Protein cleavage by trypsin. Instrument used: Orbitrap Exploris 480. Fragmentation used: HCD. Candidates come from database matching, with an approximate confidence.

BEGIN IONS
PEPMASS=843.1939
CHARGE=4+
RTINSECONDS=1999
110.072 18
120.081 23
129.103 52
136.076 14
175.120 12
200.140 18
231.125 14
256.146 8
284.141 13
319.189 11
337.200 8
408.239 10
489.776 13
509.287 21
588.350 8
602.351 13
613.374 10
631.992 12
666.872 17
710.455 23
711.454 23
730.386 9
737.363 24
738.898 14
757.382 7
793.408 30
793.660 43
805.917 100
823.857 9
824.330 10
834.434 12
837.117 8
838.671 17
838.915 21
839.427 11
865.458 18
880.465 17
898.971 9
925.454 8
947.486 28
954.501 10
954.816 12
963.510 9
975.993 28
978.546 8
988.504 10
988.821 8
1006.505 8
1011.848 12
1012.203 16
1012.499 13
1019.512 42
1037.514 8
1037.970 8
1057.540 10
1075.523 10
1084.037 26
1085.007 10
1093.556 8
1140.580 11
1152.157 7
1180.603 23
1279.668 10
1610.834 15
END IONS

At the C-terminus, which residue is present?
Arginine (R)

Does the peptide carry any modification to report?
No modification to report.

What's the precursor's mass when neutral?
A neutral mass of 3368.746 Da follows from (m/z − 1.00728) × 4.

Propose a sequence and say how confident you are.
AKHATPKLDQLESGPWPSFVSDIKQEAAYR [99%]

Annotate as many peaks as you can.
805.917	y14 2+
793.660	y28 4+ isotope
1019.512	y18 2+
793.408	y28 4+
975.993	y17 2+
947.486	y16 2+
1084.037	y19 2+
737.363	y6
1180.603	y10
120.081	immonium F
509.287	b5
110.072	immonium H
865.458	y7
200.140	b2
880.465	b16 2+
666.872	b12 2+
1610.834	y14
738.898	b14 2+
136.076	immonium Y
602.351	b11 2+
489.776	y8 2+
284.141	int PW
1011.848	y27 3+
175.120	y1
631.992	y16 3+
1140.580	y20 2+
319.189	b3-H2O
408.239	b4
1075.523	y19-NH3 2+
1279.668	y11
1057.540	y28 3+
954.501	y25 3+
730.386	b14-NH3 2+
963.510	b18-H2O 2+
978.546	y8
256.146	int PW-CO
337.200	b3
757.382	y13 2+